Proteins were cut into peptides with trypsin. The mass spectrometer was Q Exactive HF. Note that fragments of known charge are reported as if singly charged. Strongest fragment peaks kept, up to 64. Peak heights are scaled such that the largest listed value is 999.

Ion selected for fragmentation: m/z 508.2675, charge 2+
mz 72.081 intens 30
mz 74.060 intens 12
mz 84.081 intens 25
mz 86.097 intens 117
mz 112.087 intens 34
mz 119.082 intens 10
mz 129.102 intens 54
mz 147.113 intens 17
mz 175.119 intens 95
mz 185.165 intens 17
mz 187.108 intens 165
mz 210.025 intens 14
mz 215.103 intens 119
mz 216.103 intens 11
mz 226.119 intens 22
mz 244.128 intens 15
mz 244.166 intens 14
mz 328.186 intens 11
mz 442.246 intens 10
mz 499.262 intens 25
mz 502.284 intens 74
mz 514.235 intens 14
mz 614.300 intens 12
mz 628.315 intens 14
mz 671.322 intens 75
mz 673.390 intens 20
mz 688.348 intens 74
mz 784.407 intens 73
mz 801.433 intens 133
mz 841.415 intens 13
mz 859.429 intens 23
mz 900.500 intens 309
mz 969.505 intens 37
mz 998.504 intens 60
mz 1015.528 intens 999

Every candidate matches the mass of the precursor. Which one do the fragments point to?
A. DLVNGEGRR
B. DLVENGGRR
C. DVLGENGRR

C.

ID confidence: confident, 99%
Marked peaks: {"72.081": "imm V", "86.097": "imm L/I", "112.087": "imm R-NH3", "175.119": "y1", "187.108": "a2", "215.103": "b2", "216.103": "b2 isotope", "328.186": "b3", "499.262": "precursor-H2O++", "502.284": "y4", "614.300": "y5-NH3", "671.322": "y6-NH3", "688.348": "y6", "784.407": "y7-NH3", "801.433": "y7", "841.415": "b8", "900.500": "y8", "1015.528": "precursor"}